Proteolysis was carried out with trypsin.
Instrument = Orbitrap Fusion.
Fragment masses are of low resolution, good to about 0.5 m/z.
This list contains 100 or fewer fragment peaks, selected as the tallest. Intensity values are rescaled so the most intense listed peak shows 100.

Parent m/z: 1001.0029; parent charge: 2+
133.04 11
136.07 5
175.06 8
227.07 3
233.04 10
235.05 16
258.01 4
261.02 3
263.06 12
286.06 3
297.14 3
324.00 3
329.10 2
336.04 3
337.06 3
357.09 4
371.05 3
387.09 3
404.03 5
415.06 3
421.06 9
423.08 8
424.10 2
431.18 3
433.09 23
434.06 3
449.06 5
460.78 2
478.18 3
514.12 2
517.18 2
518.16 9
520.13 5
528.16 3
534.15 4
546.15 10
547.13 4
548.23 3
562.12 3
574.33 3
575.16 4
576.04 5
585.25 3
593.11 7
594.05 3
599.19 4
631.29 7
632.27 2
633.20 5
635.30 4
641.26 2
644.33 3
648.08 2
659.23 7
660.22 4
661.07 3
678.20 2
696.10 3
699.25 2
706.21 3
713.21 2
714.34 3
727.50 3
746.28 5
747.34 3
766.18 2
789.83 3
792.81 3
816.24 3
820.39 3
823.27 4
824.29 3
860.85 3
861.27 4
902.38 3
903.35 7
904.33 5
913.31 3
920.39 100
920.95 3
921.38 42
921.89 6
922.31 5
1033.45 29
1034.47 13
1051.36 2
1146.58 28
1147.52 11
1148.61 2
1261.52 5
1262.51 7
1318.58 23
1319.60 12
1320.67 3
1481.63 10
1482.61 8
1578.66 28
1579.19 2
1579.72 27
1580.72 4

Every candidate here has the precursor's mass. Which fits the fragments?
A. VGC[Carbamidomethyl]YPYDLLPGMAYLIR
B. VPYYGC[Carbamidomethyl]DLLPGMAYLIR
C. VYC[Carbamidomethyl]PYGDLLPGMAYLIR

C

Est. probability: 99%
Peak annotations: 920.39 y8, 1033.45 y9, 1146.58 y10, 1578.66 y14, 1318.58 y12, 235.05 a2, 1034.47 y9 13C, 263.06 b2, 1319.60 y12 13C, 1147.52 y10 13C, 1481.63 y13, 546.15 y4-H2O, 423.08 b3, 175.06 y1, 1482.61 y13 13C, 903.35 y8-NH3, 631.29 y11(2+), 1261.52 y11, 520.13 b4, 136.07 immonium Y, 823.27 y7, 635.30 y5, 789.83 y14(2+), 902.38 y8-H2O, 824.29 y7 13C, 424.10 b3 13C, 517.18 y9(2+)